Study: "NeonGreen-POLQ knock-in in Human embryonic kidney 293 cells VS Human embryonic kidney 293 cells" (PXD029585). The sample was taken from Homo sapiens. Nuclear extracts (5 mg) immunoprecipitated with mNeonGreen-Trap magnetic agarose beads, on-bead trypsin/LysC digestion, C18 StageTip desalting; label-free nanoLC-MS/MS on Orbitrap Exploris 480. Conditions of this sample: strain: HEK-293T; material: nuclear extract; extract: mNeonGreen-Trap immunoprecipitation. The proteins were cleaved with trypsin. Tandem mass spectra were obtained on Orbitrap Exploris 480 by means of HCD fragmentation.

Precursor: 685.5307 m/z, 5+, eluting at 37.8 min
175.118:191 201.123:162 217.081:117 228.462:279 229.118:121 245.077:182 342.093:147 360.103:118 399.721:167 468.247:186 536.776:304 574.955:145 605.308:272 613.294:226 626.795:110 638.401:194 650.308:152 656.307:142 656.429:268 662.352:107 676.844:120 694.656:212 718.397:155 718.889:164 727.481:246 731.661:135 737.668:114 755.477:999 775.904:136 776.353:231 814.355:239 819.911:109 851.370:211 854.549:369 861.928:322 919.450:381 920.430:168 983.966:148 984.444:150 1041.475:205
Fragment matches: [(175.118, "y1"), (201.123, "int VT"), (217.081, "int ED-28"), (229.118, "int VE"), (245.077, "int ED"), (342.093, "int EDD-18"), (360.103, "int EDD"), (399.721, "y7^2+"), (468.247, "y8^2+"), (536.776, "y9^2+"), (574.955, "y15^3+"), (605.308, "y10^2+"), (613.294, "y16^3+"), (638.401, "b6-18"), (656.307, "y17^3+"), (694.656, "y18^3+"), (718.397, "y12^2+"), (727.481, "a7"), (737.668, "y19^3+"), (755.477, "b7"), (775.904, "y13^2+"), (814.355, "y21^3+"), (854.549, "b8"), (861.928, "y15^2+"), (919.450, "y16^2+"), (983.966, "y17^2+"), (1041.475, "y18^2+")]
Top candidate: LVRSVTVVEDDEDEDGDDLLHHHHVSGSRR
ID confidence: high, 99%
Modified residues: none
Elemental formula: C141H223N47O53
Calculated monoisotopic mass: 3422.6199 Da
Precursor mass error: -0.8 ppm
Matched intensity: 74%
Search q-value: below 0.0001
Species: Homo sapiens
Precursor neutral mass: 3422.617 Da